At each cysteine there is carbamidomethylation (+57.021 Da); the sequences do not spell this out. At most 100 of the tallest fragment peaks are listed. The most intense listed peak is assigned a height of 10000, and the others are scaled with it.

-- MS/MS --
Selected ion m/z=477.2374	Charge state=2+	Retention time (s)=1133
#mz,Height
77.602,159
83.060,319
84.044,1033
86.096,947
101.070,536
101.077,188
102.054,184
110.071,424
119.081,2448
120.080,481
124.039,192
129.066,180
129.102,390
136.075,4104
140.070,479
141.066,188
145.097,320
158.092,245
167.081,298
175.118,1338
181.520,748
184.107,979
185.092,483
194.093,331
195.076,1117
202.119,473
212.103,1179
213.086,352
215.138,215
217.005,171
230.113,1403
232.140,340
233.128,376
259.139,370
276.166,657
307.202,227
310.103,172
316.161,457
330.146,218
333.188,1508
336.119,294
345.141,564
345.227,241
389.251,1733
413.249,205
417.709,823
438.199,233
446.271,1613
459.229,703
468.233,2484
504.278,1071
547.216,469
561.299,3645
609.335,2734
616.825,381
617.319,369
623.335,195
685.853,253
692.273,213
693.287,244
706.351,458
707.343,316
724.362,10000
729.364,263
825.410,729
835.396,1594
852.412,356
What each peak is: y1 (175.118), y2 (276.166), y3 (389.251), y4 (504.278), y5 (561.299), y6 (724.362), y7 (825.410), b2 (230.113), y1-NH3 (158.092), y2-NH3 (259.139), y6-H2O (706.351), b2-H2O (212.103), b2-NH3 (213.086), b5-H2O (547.216), a1 (101.070), a2 (202.119), precursor-H2O(2+) (468.233), int(IT) (215.138), int(YGD) (336.119), imm(Q-NH3) (84.044), imm(L/I) (86.096), imm(Y) (136.075)
Potential peptides:
  QTYGDITR, 99%
Calculated mass: 952.4614 Da | Precursor mass error: -1.2 ppm | Intensity explained: 58% | From protein: RER1 protein, putative (TGME49_291300, A0A125YZA5) | Position in protein: 176-183 | Organism: Toxoplasma gondii | Observed mass: 952.460 Da

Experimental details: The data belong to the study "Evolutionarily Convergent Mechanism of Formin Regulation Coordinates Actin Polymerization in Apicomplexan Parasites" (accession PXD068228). organism=Toxoplasma gondii ME49. The sample: strain: ME49; extract: in-gel tryptic digest. The protease used was trypsin. Recorded on Orbitrap Eclipse.